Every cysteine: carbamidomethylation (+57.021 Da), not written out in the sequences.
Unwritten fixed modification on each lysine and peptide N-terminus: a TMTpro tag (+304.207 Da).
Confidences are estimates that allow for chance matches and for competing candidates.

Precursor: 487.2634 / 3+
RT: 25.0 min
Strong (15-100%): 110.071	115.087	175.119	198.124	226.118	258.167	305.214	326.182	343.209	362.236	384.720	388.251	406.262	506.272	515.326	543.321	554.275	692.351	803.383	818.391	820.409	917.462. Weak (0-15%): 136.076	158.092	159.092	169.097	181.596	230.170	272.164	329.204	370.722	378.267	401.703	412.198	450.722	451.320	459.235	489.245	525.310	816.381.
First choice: THPQWYPAR - secure
Molecular formula: C62[13C]7H99N17[15N]2O16 | Precursor mass error: -0.6 ppm | Matched intensity: 82% | Bond coverage: 7 of 8 | Taxon: Mus musculus | Precursor neutral mass: 1458.768 Da
Annotated peaks: 110.071 = imm(H), 136.076 = imm(Y), 158.092 = y1-17, 159.092 = imm(W), 169.097 = PA internal, 175.119 = y1, 198.124 = PQ-28 internal, 226.118 = PQ internal, 272.164 = b2^2+, 305.214 = tag ion, 326.182 = y3-17, 343.209 = y3, 378.267 = a1, 384.720 = b4^2+, 406.262 = b1, 412.198 = PQW internal, 450.722 = y7-17^2+, 459.235 = y7^2+, 489.245 = y4-17, 506.272 = y4, 515.326 = a2, 525.310 = b2-18, 543.321 = b2, 692.351 = y5, 803.383 = y6-17, 820.409 = y6, 917.462 = y7

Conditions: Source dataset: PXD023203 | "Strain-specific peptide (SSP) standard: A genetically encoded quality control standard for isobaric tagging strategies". Sampled organism(s): Mus musculus. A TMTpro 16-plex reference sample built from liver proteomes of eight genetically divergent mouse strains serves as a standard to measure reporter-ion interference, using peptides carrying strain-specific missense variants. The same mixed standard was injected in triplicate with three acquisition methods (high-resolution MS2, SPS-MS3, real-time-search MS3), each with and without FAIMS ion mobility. Digestion: trypsin. The instrument was Orbitrap Eclipse, and the fragmentation method was HCD.